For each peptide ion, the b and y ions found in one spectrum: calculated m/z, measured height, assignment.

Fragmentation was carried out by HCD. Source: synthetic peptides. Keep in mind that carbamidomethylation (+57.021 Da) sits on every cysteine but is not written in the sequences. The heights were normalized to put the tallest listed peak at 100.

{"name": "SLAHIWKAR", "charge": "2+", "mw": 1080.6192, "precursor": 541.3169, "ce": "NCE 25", "ms2": [[175.1190,29,"y1"],[201.1234,29,"b2"],[246.1561,11,"y2"],[272.1605,8,"b3"],[374.2510,8,"y3"],[405.7403,84,"y6++"],[409.2194,45,"b4"],[441.2589,100,"y7++"],[497.8009,10,"y8++"],[522.3035,36,"b5"],[560.3303,69,"y4"],[673.4144,57,"y5"],[708.3828,6,"b6"],[810.4733,20,"y6"],[836.4777,6,"b7"],[881.5104,28,"y7"],[907.5148,9,"b8"]]}

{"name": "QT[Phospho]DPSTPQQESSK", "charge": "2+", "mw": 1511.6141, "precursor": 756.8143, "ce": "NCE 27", "ms2": [[234.1448,4,"y2"],[321.1768,8,"y3"],[425.1068,11,"b3"],[450.2195,6,"y4"],[544.7646,20,"y10++"],[578.2780,4,"y5"],[710.2393,4,"b6"],[803.3893,100,"y7"],[904.4371,14,"y8"],[991.4691,5,"y9"],[1088.5219,38,"y10"],[1203.5488,10,"y11"]]}

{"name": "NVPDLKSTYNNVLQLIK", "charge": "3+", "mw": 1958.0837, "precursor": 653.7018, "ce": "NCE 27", "ms2": [[147.1128,19,"y1"],[214.1186,2,"b2"],[260.1969,11,"y2"],[357.2496,1,"y6++"],[373.2809,11,"y3"],[414.2711,2,"y7++"],[428.2322,2,"b8++"],[471.2926,3,"y8++"],[501.3395,17,"y4"],[509.7638,4,"b9++"],[552.8242,4,"y9++"],[566.7853,6,"b10++"],[614.4236,100,"y5"],[623.8068,19,"b11++"],[667.3774,7,"b6"],[673.3409,14,"b12++"],[713.4920,30,"y6"],[729.8830,2,"b13++"],[754.4094,3,"b7"],[793.9123,5,"b14++"],[824.9670,4,"y14++"],[827.5349,31,"y7"],[850.4543,4,"b15++"],[855.4570,6,"b8"],[873.4935,5,"y15++"],[906.9963,1,"b16++"],[941.5778,26,"y8"],[1018.5204,7,"b9"],[1104.6411,5,"y9"],[1132.5634,3,"b10"],[1205.6888,2,"y10"],[1246.6062,2,"b11"],[1292.7208,5,"y11"]]}

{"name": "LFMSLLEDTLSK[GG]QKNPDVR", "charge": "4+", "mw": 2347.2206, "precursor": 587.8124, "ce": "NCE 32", "ms2": [[175.1190,12,"y1"],[243.6372,3,"y4++"],[261.1598,43,"b2"],[274.1874,100,"y2"],[389.2143,2,"y3"],[392.2002,4,"b3"],[479.2323,7,"b4"],[486.2671,33,"y4"],[549.8044,8,"y8++"],[586.3111,5,"y14+++"],[592.3163,9,"b5"],[593.3204,53,"y9++"],[600.3100,22,"y5"],[649.8624,30,"y10++"],[700.3862,34,"y11++"],[705.4004,7,"b6"],[728.4050,13,"y6"],[757.8997,62,"y12++"],[822.4210,78,"y13++"],[856.4636,15,"y7"],[878.9630,51,"y14++"],[935.5051,15,"y15++"],[979.0211,26,"y16++"],[1044.5414,5,"y17++"],[1098.6014,3,"y8"],[1185.6334,6,"y9"]]}

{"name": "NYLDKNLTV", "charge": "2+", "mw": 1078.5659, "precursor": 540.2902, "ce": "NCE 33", "ms2": [[118.0863,60,"y1"],[219.1339,100,"y2"],[278.1135,93,"b2"],[391.1976,47,"b3"],[574.3559,23,"y5"],[634.3195,17,"b5"],[689.3828,68,"y6"],[748.3624,53,"b6"],[802.4669,93,"y7"],[861.4465,34,"b7"]]}

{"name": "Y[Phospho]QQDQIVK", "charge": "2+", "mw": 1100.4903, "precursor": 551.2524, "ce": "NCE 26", "ms2": [[147.1128,38,"y1"],[246.1812,27,"y2"],[359.2653,11,"y3"],[372.0955,47,"b2"],[429.7376,10,"y7++"],[487.3239,10,"y4"],[500.1541,9,"b3"],[602.3508,39,"y5"],[615.1810,4,"b4"],[730.4094,100,"y6"],[743.2396,5,"b5"],[856.3237,8,"b6"],[858.4680,3,"y7"],[955.3921,7,"b7"]]}

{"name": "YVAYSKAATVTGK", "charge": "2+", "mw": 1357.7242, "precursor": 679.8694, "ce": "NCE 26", "ms2": [[147.1128,6,"y1"],[204.1343,14,"y2"],[263.1390,43,"b2"],[305.1819,18,"y3"],[334.1761,32,"b3"],[404.2504,3,"y4"],[431.7533,3,"y9++"],[497.2395,7,"b4"],[505.2980,6,"y5"],[513.2849,18,"y10++"],[548.8035,100,"y11++"],[576.3351,8,"y6"],[584.2715,4,"b5"],[598.3377,19,"y12++"],[647.3723,21,"y7"],[712.3665,3,"b6"],[775.4672,15,"y8"],[783.4036,4,"b7"],[854.4407,3,"b8"],[862.4993,36,"y9"],[955.4883,4,"b9"],[1025.5626,26,"y10"],[1054.5568,5,"b10"],[1096.5997,51,"y11"],[1155.6045,4,"b11"],[1212.6259,2,"b12"]]}

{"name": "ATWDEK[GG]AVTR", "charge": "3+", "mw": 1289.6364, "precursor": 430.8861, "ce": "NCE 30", "ms2": [[173.0921,32,"b2"],[175.1190,23,"y1"],[188.1212,2,"y3++"],[276.1666,38,"y2"],[344.7086,9,"y5++"],[375.2350,49,"y3"],[409.2299,2,"y6++"],[446.2722,100,"y4"],[466.7434,7,"y7++"],[559.7831,17,"y8++"],[603.2409,2,"b5"],[610.3069,3,"y9++"],[688.4100,19,"y5"],[817.4526,23,"y6"],[932.4796,49,"y7"]]}

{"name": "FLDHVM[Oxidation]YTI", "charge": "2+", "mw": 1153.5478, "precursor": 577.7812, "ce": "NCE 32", "ms2": [[132.1019,63,"y1"],[233.1496,25,"y2"],[261.1598,25,"b2"],[306.6606,5,"b5++"],[376.1867,4,"b3"],[380.1783,29,"b6++"],[447.7049,24,"y7++"],[512.2338,13,"b8++"],[513.2456,30,"b4"],[612.3140,60,"b5"],[759.3494,100,"b6"],[894.4026,29,"y7"],[922.4128,38,"b7"],[1023.4604,15,"b8"]]}

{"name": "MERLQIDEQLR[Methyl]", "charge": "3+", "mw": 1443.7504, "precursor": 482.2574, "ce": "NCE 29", "ms2": [[189.1346,16,"y1"],[261.0904,4,"b2"],[302.2187,17,"y2"],[329.6707,28,"b5++"],[386.2127,3,"b6++"],[417.1915,8,"b3"],[430.2773,28,"y3"],[443.7262,5,"b7++"],[530.2755,13,"b4"],[559.3198,52,"y4"],[592.8409,26,"y9++"],[657.3622,89,"y10++"],[658.3341,84,"b5"],[674.3468,100,"y5"],[771.4182,8,"b6"],[787.4308,24,"y6"],[886.4451,8,"b7"],[915.4894,1,"y7"],[1015.4877,3,"b8"]]}